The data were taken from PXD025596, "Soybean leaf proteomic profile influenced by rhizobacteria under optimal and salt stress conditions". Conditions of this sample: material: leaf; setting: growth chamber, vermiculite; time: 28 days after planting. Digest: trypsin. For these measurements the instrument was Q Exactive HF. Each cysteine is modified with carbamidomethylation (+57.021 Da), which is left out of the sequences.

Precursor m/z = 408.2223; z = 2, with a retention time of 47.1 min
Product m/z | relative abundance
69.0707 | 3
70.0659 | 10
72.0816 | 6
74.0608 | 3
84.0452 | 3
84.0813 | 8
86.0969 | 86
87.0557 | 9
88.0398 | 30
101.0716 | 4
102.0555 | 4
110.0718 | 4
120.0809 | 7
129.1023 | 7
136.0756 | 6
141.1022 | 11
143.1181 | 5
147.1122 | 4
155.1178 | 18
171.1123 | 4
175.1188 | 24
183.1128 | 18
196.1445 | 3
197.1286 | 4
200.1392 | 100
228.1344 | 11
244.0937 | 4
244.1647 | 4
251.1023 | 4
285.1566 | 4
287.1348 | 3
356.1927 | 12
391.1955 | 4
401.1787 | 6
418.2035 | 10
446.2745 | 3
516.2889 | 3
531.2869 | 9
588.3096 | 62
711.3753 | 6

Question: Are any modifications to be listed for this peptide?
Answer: None to report.

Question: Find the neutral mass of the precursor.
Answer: Computed: 814.430 Da. Method: (m/z − 1.00728) × 2.

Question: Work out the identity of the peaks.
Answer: 200.14 = a2; 86.10 = L/I immonium; 588.31 = y5; 175.12 = y1; 228.13 = b2; 418.20 = y3; 531.29 = y4; 87.06 = a1; 401.18 = y3-NH3; 143.12 = IG-CO internal; 285.16 = b3; 171.11 = IG internal; 244.09 = NE internal; 102.06 = E immonium; 287.13 = y2-NH3; 84.05 = E-H2O immonium

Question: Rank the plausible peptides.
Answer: NIGINER
Probability correct: 0.90

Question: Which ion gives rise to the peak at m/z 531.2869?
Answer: m/z 531.2869 is identified as y4, representing the last 4 residues (INER), charge 1+.

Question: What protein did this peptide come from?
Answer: Phosphoenolpyruvate carboxylase, housekeeping isozyme (PPC16, Q02909), residues 264 to 270; number of other genes with the same peptide: 5.